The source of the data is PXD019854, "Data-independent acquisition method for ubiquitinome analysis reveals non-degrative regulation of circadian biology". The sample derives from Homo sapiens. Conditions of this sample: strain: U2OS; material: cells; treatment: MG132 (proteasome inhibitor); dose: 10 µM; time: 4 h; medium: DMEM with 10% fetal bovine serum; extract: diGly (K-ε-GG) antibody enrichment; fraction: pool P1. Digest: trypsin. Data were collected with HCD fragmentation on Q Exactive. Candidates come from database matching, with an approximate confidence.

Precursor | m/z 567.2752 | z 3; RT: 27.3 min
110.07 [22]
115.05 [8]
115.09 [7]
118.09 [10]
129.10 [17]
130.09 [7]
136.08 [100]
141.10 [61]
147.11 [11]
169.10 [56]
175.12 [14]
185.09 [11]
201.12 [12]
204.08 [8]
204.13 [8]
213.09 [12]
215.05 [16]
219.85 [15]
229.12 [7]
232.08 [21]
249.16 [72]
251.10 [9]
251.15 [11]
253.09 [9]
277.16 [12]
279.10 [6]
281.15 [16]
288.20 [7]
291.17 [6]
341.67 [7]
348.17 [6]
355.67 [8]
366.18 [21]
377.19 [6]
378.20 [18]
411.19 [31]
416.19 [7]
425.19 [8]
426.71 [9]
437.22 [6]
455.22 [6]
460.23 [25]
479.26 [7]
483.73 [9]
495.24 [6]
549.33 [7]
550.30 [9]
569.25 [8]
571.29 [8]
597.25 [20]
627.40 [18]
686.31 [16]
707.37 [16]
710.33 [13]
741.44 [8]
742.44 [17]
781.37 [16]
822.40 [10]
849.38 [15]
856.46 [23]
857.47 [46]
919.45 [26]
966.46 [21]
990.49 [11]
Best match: AC[+57.0215]LDHLAPDSK[+114.0429]SSGK
Conf.: 0.99
Modifications: carbamidomethylation on C2 and a diglycine remnant of ubiquitin on K11; Elemental formula: C69H114N22O26S; Share of listed intensity explained: 29%; Bonds covered: 10 of 14; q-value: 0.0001; Species: Homo sapiens; Order taken from the database: A1-C2, L3-H5, S10-K11
Explained peaks:
Imm-H: 110.07
y1-18: 129.10
y1-17: 130.09
y1: 147.11
a2: 204.08
y2: 204.13
b2: 232.08
y3: 291.17
b6^2+: 355.67
LDH internal: 366.18
y4: 378.20
DHLA internal: 437.22
y8^2+: 460.23
LDHL internal: 479.26
a5: 569.25
b5: 597.25
y6: 707.37
b6: 710.33
b7: 781.37
y7: 822.40
y8: 919.45
y9: 990.49